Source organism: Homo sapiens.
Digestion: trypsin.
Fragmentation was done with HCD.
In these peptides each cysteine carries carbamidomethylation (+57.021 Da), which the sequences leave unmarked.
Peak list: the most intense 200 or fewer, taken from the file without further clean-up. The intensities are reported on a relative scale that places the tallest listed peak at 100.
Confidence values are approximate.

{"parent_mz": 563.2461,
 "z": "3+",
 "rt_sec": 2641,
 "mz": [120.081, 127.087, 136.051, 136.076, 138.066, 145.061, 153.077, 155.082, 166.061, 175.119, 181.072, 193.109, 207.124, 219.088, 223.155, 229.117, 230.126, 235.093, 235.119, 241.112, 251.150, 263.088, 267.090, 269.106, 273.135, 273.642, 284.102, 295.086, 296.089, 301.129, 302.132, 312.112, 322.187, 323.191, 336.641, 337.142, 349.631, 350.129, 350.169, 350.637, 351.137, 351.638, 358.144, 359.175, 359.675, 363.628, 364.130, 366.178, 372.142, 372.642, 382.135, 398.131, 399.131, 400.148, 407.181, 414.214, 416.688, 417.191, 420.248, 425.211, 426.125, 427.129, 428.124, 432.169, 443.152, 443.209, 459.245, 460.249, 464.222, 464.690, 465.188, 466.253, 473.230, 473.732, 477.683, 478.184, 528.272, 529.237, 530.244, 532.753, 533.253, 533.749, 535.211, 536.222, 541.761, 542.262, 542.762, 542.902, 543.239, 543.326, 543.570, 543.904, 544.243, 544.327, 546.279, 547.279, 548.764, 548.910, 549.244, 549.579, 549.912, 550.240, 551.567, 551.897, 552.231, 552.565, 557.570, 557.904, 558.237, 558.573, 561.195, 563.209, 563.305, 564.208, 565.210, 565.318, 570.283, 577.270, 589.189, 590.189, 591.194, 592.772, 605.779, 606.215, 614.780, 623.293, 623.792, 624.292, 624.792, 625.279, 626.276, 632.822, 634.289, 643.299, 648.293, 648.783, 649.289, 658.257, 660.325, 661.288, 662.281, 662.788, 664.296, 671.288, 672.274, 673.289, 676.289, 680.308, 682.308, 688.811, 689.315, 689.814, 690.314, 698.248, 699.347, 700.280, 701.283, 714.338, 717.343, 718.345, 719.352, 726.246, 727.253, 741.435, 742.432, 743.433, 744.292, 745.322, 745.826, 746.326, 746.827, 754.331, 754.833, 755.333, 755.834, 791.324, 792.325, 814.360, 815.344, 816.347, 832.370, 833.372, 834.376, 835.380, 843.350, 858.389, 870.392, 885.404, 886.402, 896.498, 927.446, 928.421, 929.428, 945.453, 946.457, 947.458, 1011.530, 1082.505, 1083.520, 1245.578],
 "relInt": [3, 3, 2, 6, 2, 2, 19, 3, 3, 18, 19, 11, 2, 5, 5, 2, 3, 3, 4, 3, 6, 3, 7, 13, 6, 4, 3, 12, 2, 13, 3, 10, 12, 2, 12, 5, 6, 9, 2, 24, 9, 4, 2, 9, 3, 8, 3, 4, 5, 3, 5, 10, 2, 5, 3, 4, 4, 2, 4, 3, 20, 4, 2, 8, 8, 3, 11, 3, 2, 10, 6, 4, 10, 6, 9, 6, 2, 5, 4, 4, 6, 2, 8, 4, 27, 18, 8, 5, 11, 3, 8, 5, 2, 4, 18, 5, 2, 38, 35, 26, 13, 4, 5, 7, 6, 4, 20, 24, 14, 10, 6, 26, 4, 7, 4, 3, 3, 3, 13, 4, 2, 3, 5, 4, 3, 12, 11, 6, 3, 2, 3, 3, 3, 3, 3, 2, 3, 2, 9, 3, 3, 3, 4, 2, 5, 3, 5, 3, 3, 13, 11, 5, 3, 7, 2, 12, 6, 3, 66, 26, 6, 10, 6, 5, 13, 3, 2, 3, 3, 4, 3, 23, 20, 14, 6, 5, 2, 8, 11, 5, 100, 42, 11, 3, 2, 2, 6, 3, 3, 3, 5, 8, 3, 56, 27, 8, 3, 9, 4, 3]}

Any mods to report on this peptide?
Yes, namely carbamylation on the N-terminus.

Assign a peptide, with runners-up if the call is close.
1. [+43.0058]-HMMYHLDGNSHFR (firm, 99%)

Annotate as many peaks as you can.
832.370: y7
717.343: y6
945.453: y8
833.372: y7 M+1
541.761: y9++
946.457: y8 M+1
563.209: internal MMYH
718.345: y6 M+1
557.904: parent-NH3+++ M+1
754.331: y12++
557.570: parent-NH3+++
754.833: y12++ M+1
153.077: a1
181.072: b1
546.279: y4
175.119: y1
542.262: y9++ M+1
558.237: parent-NH3+++ M+2
755.333: y12++ M+2
688.811: y11++
301.129: internal YH
322.187: y2
623.293: y10++
459.245: y3
834.376: y7 M+2
623.792: y10++ M+1
689.315: y11++ M+1
815.344: y7-NH3
558.573: parent-NH3+++ M+3
473.230: y8++
312.112: b2
1082.505: y9
660.325: y5
359.175: y6++
432.169: internal MYH
947.458: y8 M+2
542.762: y9++ M+2
928.421: y8-NH3
814.360: y7-H2O
443.152: b3
564.208: internal MMYH M+1
719.352: y6 M+2
136.076: Imm-Y
624.292: y10++ M+2
251.150: internal HL
755.834: y12++ M+3
473.732: y8++ M+1
273.135: internal YH-CO
372.142: b5++
529.237: internal YHLD
927.446: y8-H2O
689.814: y11++ M+2
547.279: y4 M+1
816.347: y7-NH3 M+1
223.155: internal HL-CO
366.178: internal HLD
416.688: y7++
606.215: b4
414.214: internal YHL
746.326: y12-H2O++ M+2
273.642: y4++
532.753: y9-H2O++
565.210: internal MMYH M+2
235.093: internal MM-CO
624.792: y10++ M+3
372.642: b5++ M+1
643.299: y5-NH3
230.126: y3++
359.675: y6++ M+1
120.081: Imm-F
263.088: internal MM
1245.578: y10
460.249: y3 M+1
614.780: y10-NH3++
835.380: y7 M+3
745.826: y12-H2O++ M+1
929.428: y8-NH3 M+1
302.132: internal YH M+1
690.314: y11++ M+3
746.827: y12-H2O++ M+3
745.322: y12-H2O++
464.222: y8-H2O++
528.272: y4-H2O
323.191: y2 M+1
417.191: y7++ M+1
229.117: internal LD
350.169: y6-H2O++

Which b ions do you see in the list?
b1, b2, b3, b4 and b5.